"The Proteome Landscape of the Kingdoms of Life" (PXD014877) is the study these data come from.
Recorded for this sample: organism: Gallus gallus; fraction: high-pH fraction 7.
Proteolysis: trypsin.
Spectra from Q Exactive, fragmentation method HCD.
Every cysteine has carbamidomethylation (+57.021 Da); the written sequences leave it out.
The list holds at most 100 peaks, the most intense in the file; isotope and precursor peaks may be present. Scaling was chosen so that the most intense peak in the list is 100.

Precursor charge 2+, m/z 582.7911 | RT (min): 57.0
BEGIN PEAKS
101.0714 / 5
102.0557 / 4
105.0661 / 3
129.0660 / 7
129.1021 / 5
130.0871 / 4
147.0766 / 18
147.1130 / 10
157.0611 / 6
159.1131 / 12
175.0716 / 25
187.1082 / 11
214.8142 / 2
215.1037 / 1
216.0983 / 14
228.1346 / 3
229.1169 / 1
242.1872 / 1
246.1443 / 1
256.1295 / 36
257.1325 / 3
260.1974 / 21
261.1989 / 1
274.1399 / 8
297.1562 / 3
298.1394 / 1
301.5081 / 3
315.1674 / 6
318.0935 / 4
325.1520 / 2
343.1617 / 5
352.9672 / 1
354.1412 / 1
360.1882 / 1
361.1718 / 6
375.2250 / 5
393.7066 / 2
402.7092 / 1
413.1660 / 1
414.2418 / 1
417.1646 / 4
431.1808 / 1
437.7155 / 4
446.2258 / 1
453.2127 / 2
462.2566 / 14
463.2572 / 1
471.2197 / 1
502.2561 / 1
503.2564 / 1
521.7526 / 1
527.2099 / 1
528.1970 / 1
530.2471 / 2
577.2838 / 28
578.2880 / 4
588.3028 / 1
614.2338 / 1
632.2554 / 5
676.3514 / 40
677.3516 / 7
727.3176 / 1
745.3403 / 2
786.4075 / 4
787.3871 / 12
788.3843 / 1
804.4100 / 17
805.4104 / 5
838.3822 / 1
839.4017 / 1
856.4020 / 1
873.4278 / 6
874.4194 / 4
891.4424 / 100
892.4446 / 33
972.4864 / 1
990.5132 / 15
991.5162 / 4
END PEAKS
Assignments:
- 147.1130: y1
- 260.1974: y2
- 375.2250: y3
- 462.2566: y4
- 577.2838: y5
- 676.3514: y6
- 804.4100: y7
- 402.7092: y7++
- 891.4424: y8
- 446.2258: y8++
- 990.5132: y9
- 175.0716: b2
- 274.1399: b3
- 361.1718: b4
- 588.3028: b6
- 129.1021: y1-H2O
- 130.0871: y1-NH3
- 242.1872: y2-H2O
- 786.4075: y7-H2O
- 787.3871: y7-NH3
- 393.7066: y7-H2O++
- 873.4278: y8-H2O
- 874.4194: y8-NH3
- 437.7155: y8-NH3++
- 157.0611: b2-H2O
- 256.1295: b3-H2O
- 343.1617: b4-H2O
- 471.2197: b5-H2O
- 147.0766: a2
- 246.1443: a3
- 159.1131: int SV-CO
- 187.1082: int SV
- 215.1037: int VD
- 216.0983: int SQ
- 228.1346: int QV
- 229.1169: int DL
- 297.1562: int VSQ-H2O
- 315.1674: int VSQ
- 318.0935: int DSD
- 417.1646: int VDSD
- 431.1808: int DSDL
- 101.0714: imm Q
- 257.1325: b3-H2O isotope
- 261.1989: y2 isotope
- 463.2572: y4 isotope
- 578.2880: y5 isotope
- 677.3516: y6 isotope
- 788.3843: y7-NH3 isotope
- 805.4104: y7 isotope
- 892.4446: y8 isotope
- 991.5162: y9 isotope
Putative IDs:
1. SSVSQVDSDLK: 99%
Monoisotopic mass: 1163.5670 Da
Intensity explained: 92%
Backbone bonds with an ion: 9 of 10
Species: Gallus gallus
Measured neutral mass: 1163.568 Da
Residues the ladder does not order: none